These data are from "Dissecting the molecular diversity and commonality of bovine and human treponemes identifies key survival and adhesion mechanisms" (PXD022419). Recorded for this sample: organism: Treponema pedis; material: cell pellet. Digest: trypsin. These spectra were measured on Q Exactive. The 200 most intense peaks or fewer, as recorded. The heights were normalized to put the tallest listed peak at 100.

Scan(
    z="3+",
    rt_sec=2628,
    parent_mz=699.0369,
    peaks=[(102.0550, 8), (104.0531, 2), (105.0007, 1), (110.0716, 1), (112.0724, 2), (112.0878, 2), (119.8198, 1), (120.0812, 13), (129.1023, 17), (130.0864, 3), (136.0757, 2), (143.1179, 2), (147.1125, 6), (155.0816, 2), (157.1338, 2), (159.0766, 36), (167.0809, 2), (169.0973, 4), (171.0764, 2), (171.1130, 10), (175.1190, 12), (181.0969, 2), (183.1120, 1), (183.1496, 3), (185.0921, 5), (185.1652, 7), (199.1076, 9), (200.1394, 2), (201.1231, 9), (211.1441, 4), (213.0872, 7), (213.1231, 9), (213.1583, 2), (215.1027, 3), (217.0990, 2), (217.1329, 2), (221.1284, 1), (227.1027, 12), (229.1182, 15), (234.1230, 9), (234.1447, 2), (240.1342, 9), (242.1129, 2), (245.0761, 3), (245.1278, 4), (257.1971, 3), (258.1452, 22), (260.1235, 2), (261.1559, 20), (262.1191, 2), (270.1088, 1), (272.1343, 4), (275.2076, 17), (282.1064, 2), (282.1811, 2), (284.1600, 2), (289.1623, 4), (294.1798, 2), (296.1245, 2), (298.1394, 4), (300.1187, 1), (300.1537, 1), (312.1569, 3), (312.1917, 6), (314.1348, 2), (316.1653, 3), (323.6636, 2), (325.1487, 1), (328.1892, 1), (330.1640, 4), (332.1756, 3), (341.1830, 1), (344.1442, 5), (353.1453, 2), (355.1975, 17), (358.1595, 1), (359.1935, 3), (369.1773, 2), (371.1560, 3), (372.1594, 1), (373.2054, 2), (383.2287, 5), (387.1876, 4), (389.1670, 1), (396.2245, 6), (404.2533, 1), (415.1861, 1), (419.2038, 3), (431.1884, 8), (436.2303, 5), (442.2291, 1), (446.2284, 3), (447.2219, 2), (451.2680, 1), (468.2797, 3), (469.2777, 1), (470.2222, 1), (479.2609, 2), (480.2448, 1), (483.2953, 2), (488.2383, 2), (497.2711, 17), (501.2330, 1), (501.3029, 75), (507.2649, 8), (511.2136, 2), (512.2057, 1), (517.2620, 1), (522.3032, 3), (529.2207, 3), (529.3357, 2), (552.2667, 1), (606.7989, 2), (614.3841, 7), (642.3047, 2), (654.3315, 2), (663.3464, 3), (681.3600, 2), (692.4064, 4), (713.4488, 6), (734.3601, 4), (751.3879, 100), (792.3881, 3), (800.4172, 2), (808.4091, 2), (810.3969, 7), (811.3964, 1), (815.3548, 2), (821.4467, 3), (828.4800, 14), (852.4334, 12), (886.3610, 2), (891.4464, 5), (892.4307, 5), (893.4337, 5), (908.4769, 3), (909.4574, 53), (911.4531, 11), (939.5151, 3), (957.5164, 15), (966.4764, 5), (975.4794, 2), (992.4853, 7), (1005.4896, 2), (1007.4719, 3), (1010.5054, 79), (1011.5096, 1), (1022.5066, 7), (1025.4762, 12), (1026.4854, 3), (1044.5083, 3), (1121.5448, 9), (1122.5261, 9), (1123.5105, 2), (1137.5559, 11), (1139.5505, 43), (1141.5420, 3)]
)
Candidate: TPLANPSETNIEDVIPEKK
Confidence in the match: high
Modified residues: none | Calculated monoisotopic mass: 2094.0845 Da | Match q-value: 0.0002 | Source protein: prolyl oligopeptidase (TPE_0822, S5ZYW0) | Location: 306-324 | Neutral mass: 2094.089 Da | Order not fixed by the main ion series: T1-P2, N10-I11
Matched peaks:
| m/z | ion |
|---|---|
| 102.0550 | imm E |
| 129.1023 | y1-H2O |
| 130.0864 | y1-NH3 |
| 147.1125 | y1 |
| 171.1130 | a2 |
| 181.0969 | b2-H2O |
| 199.1076 | b2 |
| 257.1971 | y2-H2O |
| 275.2076 | y2 |
| 282.1811 | internal-PLA |
| 294.1798 | b3-H2O |
| 296.1245 | internal-PSE-H2O |
| 312.1917 | b3 |
| 314.1348 | internal-PSE |
| 344.1442 | internal-EDV |
| 355.1975 | internal-PEK |
| 358.1595 | internal-IED |
| 383.2287 | b4 |
| 396.2245 | internal-PLAN |
| 404.2533 | y3 |
| 468.2797 | internal-IPEK |
| 469.2777 | a5 |
| 479.2609 | y8++ |
| 480.2448 | b5-NH3 |
| 483.2953 | y4-H2O |
| 497.2711 | b5 |
| 501.3029 | y4 |
| 529.2207 | internal-PSETN |
| 614.3841 | y5 |
| 642.3047 | internal-PSETNI |
| 663.3464 | b7-H2O |
| 681.3600 | b7 |
| 713.4488 | y6 |
| 751.3879 | y13++ |
| 792.3881 | b8-H2O |
| 810.3969 | b8 |
| 811.3964 | b8 isotope |
| 828.4800 | y7 |
| 911.4531 | b9 |
| 939.5151 | y8-H2O |
| 957.5164 | y8 |
| 966.4764 | b18-NH3++ |
| 1007.4719 | b10-H2O |
| 1121.5448 | b11-NH3 |
Looks chimeric with: SAVETGTPFAFNR/2 at m/z 698.85, with b2 159.0766, y1 175.1190, b3 258.1452, y2 289.1623, b4 387.1876, y3 436.2303, y4 507.2649, y5 654.3315, y7 852.4334, y8 909.4574, y9 1010.5054, y10 1139.5505